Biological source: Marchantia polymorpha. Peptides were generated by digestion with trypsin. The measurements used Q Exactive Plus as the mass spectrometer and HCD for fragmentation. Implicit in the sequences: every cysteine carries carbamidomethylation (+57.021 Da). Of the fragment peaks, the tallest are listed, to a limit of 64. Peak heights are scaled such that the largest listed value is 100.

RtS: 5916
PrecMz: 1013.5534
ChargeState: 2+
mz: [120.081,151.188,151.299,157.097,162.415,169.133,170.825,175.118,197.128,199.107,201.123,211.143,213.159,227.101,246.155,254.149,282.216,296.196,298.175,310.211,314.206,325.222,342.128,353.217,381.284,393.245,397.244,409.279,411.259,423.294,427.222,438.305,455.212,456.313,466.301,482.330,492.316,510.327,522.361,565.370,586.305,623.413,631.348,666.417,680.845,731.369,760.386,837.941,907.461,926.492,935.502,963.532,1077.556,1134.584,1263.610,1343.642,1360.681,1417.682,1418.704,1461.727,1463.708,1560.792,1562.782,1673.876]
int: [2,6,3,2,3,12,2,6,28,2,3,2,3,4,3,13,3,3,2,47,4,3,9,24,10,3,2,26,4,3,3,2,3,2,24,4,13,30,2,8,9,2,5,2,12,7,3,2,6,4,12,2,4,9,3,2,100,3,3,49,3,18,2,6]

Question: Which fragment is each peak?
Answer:
y(1) +R: 175.12
y(2) +A: 246.16
y(6): 631.35
y(7) +E: 760.39
y(8) +F: 907.46
y(10) +GI: 1077.56
y(11) +G: 1134.58
y(13) +PE: 1360.68
y(13)++: 680.85
y(14) +T: 1461.73
y(14)++: 731.37
y(15) +V: 1560.79
y(16) +L: 1673.88
y(18)++ +PV: 935.50
b(1) +(carb)-I: 157.10
b(2) +P: 254.15
b(3) +V: 353.22
b(4) +L: 466.30
b(5) +V: 565.37
b(6) +T: 666.42
y(13)-NH3: 1343.64
y(18)-H2O++: 926.49
a(3): 325.22
a(4): 438.31
internal PV-CO: 169.13
internal PV: 197.13
internal TP: 199.11
internal VT: 201.12
internal VL: 213.16
internal PE: 227.10
internal LVT-H2O: 296.20
internal VTP: 298.18
internal PVL: 310.21
internal LVT: 314.21
internal PVLV: 409.28
internal LVTP: 411.26
internal PVLVT: 510.33
immonium F: 120.08

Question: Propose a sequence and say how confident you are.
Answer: (carb)-IPVLVTPEGGIFESNAIAR, 85%